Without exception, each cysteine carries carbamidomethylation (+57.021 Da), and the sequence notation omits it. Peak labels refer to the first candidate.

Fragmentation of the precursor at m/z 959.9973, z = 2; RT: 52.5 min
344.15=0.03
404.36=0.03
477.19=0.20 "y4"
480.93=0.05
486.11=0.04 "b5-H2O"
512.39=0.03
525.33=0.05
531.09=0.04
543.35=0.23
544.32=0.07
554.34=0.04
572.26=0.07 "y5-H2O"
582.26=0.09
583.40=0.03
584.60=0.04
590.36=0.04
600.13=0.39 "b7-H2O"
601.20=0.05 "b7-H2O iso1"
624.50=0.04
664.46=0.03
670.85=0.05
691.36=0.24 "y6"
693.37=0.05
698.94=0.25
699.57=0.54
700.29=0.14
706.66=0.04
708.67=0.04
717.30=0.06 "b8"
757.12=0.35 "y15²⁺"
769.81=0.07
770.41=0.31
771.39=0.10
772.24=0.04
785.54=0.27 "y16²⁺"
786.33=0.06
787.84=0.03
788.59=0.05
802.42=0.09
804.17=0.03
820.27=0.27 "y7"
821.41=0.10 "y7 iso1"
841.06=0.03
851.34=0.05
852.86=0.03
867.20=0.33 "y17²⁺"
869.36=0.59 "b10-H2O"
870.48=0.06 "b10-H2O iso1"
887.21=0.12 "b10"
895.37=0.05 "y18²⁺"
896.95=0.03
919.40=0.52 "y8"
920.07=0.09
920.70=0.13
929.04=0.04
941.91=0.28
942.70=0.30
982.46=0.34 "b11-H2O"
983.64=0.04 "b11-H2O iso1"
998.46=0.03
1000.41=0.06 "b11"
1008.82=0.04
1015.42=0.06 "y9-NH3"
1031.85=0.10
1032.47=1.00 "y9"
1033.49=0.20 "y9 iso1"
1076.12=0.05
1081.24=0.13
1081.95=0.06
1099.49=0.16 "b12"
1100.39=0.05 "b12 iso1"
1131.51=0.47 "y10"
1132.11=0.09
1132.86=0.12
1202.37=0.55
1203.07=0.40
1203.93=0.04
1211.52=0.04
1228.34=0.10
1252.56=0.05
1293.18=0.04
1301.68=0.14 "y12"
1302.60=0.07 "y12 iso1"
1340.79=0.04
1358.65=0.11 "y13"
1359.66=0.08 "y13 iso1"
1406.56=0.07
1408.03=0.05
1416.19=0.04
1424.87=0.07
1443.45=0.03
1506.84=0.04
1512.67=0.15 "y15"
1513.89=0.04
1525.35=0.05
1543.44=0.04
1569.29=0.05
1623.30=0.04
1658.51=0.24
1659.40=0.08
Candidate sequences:
1) EGYGPGGVAVIVETLTDNK	99%
PTMs: none | Monoisotopic mass: 1917.9684 Da | Mass error: +6.1 ppm | Intensity explained: 51% | Bond coverage: 13 of 18 | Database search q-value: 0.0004 | Precursor neutral mass: 1917.980 Da | Order not fixed by the main ion series: P5-G6, T14-L15, T16-K19

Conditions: Species listed for the study: Acetobacterium wieringae and Anaerotignum neopropionicum DSM 3847. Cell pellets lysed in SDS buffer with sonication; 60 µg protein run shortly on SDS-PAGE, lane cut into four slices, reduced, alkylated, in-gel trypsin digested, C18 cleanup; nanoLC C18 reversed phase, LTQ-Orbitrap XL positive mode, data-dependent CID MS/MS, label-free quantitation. Experimental condition: strain: Acetobacterium wieringae strain JM + Anaerotignum neopropionicum DSM 3847; material: cell pellet; treatment: carbon monoxide with 20 mM acetate; medium: basal medium with 1 mM formate, 0.1 g/L yeast extract, 20 mM acetate, CO/N2/CO2 (50:30:20) headspace; time: day 15; extract: SDS lysate, in-gel trypsin digest; fraction: gel slice 3. Protein cleavage by trypsin. How were the ions fragmented? By CID. The fragment scans are low resolution (about ±0.5 m/z).